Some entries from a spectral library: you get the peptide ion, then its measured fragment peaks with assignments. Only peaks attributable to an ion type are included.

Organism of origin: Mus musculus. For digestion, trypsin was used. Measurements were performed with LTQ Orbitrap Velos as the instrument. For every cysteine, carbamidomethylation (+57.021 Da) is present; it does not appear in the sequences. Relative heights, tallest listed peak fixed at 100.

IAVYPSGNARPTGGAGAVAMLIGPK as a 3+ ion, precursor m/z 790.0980
	(104.053,3%) = imm(M)
	(127.087,8%) = int(GP-CO)
	(129.102,9%) = y1-H2O
	(136.076,35%) = imm(Y)
	(143.118,4%) = int(AV-CO)
	(147.113,9%) = y1
	(155.082,7%) = int(GP)
	(157.134,29%) = a2
	(171.113,4%) = int(AV)
	(185.129,100%) = b2
	(226.156,8%) = y2-H2O
	(244.166,33%) = y2
	(284.197,35%) = b3
	(301.187,63%) = y3
	(414.272,18%) = y4
	(527.356,7%) = y5
	(583.296,8%) = int(PSGNAR)
	(658.398,4%) = y6
	(729.434,6%) = y7
	(869.481,4%) = y19++
	(912.992,11%) = y20++
	(961.518,24%) = y21++
	(1043.047,5%) = y22++
Assignment confidence: very strong